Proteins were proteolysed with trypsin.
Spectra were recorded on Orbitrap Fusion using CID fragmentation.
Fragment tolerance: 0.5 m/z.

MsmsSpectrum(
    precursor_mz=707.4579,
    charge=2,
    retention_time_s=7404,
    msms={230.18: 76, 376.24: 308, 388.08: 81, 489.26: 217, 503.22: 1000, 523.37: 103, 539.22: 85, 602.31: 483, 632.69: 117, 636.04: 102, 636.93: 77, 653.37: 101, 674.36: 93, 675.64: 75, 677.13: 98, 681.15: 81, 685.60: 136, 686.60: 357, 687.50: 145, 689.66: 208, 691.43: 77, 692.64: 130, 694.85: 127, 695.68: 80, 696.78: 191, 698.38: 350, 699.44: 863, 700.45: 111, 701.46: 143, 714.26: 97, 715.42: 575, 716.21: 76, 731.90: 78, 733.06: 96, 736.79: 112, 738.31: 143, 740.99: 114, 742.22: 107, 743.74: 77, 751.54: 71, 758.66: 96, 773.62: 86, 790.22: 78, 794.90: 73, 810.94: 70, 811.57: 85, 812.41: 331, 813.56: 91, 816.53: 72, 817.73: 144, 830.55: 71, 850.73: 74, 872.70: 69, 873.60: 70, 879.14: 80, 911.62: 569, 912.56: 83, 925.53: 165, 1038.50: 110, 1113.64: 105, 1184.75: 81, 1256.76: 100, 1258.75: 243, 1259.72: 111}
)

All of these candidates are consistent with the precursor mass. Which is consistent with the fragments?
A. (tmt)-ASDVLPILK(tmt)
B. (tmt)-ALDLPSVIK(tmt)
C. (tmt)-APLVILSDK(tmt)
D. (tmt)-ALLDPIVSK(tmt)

It is A, (tmt)-ASDVLPILK(tmt). b and y ions with a match: 12 for A, 6 for B, 4 for C and 4 for D.

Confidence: high, 99%
Fragment assignments: 376.24 -> y1 | 489.26 -> y2 | 699.44 -> y4 | 911.62 -> y6 | 1113.64 -> y8 | 388.08 -> b2 | 503.22 -> b3 | 715.42 -> b5 | 925.53 -> b7 | 1038.50 -> b8 | 602.31 -> b4 or y3 | 812.41 -> b6 or y5 | 698.38 -> parent-H2O++ | 700.45 -> y4 isotope | 912.56 -> y6 isotope